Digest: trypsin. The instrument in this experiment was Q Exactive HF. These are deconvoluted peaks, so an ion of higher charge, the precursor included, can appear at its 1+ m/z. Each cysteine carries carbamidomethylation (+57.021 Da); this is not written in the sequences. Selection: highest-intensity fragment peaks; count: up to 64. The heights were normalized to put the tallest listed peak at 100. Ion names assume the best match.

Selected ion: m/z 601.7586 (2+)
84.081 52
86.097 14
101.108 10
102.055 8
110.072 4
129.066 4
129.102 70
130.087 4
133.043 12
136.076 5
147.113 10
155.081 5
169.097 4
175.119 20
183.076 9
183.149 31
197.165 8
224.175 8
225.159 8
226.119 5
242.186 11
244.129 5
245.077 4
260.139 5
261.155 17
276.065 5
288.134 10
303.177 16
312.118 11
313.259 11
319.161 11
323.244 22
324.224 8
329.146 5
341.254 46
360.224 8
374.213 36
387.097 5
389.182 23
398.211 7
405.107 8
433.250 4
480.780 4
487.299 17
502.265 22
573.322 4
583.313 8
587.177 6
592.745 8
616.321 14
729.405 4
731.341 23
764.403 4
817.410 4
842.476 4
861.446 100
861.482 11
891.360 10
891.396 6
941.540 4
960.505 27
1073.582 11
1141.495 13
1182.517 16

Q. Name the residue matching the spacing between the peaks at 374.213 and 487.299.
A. That is a gap of 113.086, so it matches leucine or isoleucine (L/I) (residue mass 113.084).

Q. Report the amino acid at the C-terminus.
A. Arginine, symbol R.

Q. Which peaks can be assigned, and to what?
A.
175.12  y1+
303.18  y2+
374.21  y3+
487.30  y4+
891.40  y7+
183.08  b2+
312.12  b3+
587.18  b5+
155.08  a2+
86.10  immonium L/I
102.06  immonium E
133.04  immonium C(cam)

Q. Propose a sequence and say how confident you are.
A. [Gln->pyro-Glu]-QAECDELAQR
Confidence: secure, 99%

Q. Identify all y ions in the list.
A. y1, y2, y3, y4 and y7.

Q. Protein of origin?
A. bZIP transcription factor 68 (BZIP68, Q84LG2), residues 317 to 326; number of other genes with the same peptide: 7.

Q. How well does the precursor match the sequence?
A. Calc. m/z 601.7590, error -0.6 ppm.